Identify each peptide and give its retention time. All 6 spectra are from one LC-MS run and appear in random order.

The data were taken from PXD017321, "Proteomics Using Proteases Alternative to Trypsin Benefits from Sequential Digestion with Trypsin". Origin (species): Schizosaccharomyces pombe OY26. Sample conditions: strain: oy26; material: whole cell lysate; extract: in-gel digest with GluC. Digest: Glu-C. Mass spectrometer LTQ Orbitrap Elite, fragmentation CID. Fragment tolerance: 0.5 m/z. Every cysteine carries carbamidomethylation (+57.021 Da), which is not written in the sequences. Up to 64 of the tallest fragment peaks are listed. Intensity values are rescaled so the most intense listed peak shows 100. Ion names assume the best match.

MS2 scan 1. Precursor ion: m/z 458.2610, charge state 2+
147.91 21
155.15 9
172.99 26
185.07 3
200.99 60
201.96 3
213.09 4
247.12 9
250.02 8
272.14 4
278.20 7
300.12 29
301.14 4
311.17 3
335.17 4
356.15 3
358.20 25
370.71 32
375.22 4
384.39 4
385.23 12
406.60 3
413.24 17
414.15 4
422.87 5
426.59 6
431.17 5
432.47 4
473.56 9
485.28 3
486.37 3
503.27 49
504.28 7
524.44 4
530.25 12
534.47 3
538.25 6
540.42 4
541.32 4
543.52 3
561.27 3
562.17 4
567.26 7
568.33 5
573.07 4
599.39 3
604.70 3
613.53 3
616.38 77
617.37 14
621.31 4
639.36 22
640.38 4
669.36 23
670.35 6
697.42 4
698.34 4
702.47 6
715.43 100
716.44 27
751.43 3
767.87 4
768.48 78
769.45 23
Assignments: 147.91: y(1) | 172.99: a(2) | 200.99: b(2) | 247.12: y(2) | 272.14: a(3) | 300.12: b(3) | 358.20: y(3)-NH3 or y(6)²⁺ | 375.22: y(3) | 385.23: a(4) or b(7)²⁺ | 413.24: b(4) | 414.15: b(4) isotope | 485.28: y(4)-H2O | 503.27: y(4) | 504.28: y(4) isotope | 541.32: b(5) | 599.39: y(5)-NH3 | 616.38: y(5) | 617.37: y(5) isotope | 669.36: b(6) | 670.35: b(6) isotope | 697.42: y(6)-H2O | 715.43: y(6) | 716.44: y(6) isotope | 751.43: b(7)-NH3 | 768.48: b(7) | 769.45: b(7) isotope
Candidates, best first:
* AEVLKQVE: 0.99
Retention time: 50.9 min

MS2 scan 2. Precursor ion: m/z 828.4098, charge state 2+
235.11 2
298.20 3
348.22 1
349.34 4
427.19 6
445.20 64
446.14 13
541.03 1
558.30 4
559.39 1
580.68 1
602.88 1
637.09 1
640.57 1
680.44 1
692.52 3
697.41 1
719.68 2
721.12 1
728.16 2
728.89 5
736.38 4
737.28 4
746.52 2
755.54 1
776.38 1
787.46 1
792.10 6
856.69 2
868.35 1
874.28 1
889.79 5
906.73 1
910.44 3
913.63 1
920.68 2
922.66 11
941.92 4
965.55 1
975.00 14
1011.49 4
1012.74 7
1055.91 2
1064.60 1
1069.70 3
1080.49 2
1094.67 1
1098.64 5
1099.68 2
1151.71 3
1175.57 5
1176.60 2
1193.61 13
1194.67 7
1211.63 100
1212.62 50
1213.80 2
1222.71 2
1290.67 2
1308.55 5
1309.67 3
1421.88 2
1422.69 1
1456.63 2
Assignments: 235.11: y(2) | 348.22: y(3) | 427.19: y(4)-H2O | 445.20: y(4) | 446.14: y(4) isotope | 558.30: y(5) | 559.39: y(5) isotope | 736.38: b(7) | 746.52: y(7) | 910.44: b(9) | 1011.49: b(10) | 1098.64: b(11) | 1099.68: b(11) isotope | 1193.61: b(12)-H2O | 1211.63: b(12) | 1212.62: b(12) isotope | 1290.67: b(13)-H2O | 1308.55: b(13) | 1309.67: b(13) isotope | 1421.88: b(14) | 1422.69: b(14) isotope
Candidates, best first:
* AAYKSSQSSTSIPLSE: 0.99
Retention time: 63.8 min

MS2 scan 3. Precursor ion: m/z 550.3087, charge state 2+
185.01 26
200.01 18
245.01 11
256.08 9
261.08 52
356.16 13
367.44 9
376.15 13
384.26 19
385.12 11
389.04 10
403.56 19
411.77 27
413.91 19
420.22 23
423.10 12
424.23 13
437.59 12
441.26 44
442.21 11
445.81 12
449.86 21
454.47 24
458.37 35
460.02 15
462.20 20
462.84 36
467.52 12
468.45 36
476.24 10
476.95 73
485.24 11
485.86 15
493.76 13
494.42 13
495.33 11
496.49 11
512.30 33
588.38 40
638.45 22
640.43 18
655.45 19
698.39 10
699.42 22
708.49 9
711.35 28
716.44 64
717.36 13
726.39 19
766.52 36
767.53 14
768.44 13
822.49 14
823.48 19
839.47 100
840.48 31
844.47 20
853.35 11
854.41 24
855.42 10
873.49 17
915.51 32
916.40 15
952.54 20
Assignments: 185.01: b(2) | 256.08: b(3) | 261.08: y(2) | 356.16: a(4) or b(7)²⁺ | 384.26: b(4) | 458.37: y(8)²⁺ | 476.95: b(9)²⁺ | 493.76: y(9)²⁺ | 512.30: b(5) | 588.38: y(5) | 640.43: b(6) | 698.39: y(6)-H2O | 699.42: y(6)-NH3 | 711.35: b(7) | 716.44: y(6) | 717.36: y(6) isotope | 822.49: b(8)-NH3 | 839.47: b(8) | 840.48: b(8) isotope | 844.47: y(7) | 915.51: y(8) | 916.40: y(8) isotope | 952.54: b(9)
Candidates, best first:
* LAAQQKAQLE: 0.99
Retention time: 44.9 min

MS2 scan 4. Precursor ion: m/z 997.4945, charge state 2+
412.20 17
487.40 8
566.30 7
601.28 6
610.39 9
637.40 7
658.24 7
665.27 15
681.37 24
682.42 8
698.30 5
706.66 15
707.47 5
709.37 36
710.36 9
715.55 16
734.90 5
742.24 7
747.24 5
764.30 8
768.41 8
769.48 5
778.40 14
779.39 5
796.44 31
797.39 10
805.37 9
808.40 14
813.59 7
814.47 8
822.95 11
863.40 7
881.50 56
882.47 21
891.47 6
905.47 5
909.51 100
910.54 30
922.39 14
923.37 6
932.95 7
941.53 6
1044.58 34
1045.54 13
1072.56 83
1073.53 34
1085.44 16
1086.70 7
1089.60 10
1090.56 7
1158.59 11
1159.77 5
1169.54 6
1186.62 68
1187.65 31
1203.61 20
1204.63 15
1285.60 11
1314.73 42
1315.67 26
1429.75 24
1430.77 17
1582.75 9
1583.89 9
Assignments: 412.20: b(4) | 610.39: b(6) | 681.37: a(7) | 709.37: b(7) | 710.36: b(7) isotope | 715.55: b(13)²⁺ | 768.41: a(8) | 778.40: b(8)-H2O | 796.44: b(8) | 797.39: b(8) isotope | 808.40: y(8) | 881.50: a(9) | 891.47: b(9)-H2O | 909.51: b(9) | 910.54: b(9) isotope | 922.39: y(9) | 923.37: y(9) isotope | 1044.58: a(10) | 1072.56: b(10) | 1073.53: b(10) isotope | 1085.44: y(10) | 1158.59: a(11) | 1169.54: b(11)-NH3 | 1186.62: b(11) | 1187.65: b(11) isotope | 1285.60: y(12) | 1314.73: b(12) | 1315.67: b(12) isotope | 1429.75: b(13) | 1430.77: b(13) isotope | 1582.75: y(15) | 1583.89: y(15) isotope
Candidates, best first:
* (+42.01)-AAARPTVSIYNKDGSVSSE: 0.99
Retention time: 71.6 min

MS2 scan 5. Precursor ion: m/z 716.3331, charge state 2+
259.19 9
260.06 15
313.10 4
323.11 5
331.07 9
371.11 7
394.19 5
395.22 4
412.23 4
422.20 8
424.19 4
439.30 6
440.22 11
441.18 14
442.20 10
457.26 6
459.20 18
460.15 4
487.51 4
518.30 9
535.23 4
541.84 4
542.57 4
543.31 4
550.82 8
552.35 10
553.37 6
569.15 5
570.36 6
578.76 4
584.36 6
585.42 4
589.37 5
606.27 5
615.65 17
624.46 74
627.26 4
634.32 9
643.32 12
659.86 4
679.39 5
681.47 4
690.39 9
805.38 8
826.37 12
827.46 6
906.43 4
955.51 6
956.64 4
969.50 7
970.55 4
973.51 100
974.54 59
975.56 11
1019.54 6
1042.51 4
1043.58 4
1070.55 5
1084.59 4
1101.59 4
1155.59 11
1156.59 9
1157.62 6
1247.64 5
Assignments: 259.19: y(2)-H2O | 260.06: b(3) | 313.10: b(4)-H2O | 331.07: b(4) | 441.18: b(5)-H2O | 459.20: b(5) | 460.15: b(5) isotope | 518.30: y(4) | 589.37: y(5) | 627.26: b(7) | 690.39: y(6) | 805.38: y(7) | 826.37: b(9)-NH3 | 827.46: b(9)-NH3 isotope | 955.51: y(9)-H2O | 956.64: y(9)-H2O isotope | 973.51: y(9) | 974.54: y(9) isotope | 1042.51: b(11) | 1084.59: y(10)-NH3 | 1101.59: y(10) | 1155.59: b(12) | 1156.59: b(12) isotope
Candidates, best first:
* SGDAQPADTAKIEE: 0.99
Retention time: 52.1 min

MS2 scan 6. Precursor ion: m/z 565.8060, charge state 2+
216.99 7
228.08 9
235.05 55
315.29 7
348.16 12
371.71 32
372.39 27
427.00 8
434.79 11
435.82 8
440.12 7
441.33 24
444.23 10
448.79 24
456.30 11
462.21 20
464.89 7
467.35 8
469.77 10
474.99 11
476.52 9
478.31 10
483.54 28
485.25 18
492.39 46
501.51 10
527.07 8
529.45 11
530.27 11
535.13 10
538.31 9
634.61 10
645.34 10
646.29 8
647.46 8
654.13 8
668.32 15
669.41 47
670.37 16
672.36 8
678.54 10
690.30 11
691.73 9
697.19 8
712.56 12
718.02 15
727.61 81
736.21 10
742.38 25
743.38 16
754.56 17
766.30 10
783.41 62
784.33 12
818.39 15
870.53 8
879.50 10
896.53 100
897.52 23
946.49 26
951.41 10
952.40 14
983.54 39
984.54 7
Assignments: 216.99: y(2)-H2O | 235.05: y(2) | 348.16: y(3) | 441.33: b(5) | 444.23: y(4)-H2O | 462.21: y(4) | 464.89: y(9)-H2O²⁺ | 492.39: b(10)²⁺ | 538.31: b(6)-H2O | 669.41: b(7) | 670.37: b(7) isotope | 672.36: y(6)-H2O | 690.30: y(6) | 783.41: b(8) | 784.33: b(8) isotope | 818.39: y(8) | 879.50: b(9)-NH3 | 896.53: b(9) | 897.52: b(9) isotope | 946.49: y(9) | 983.54: b(10) | 984.54: b(10) isotope
Candidates, best first:
* AIKGADLNLSE: 0.99
Retention time: 67.4 min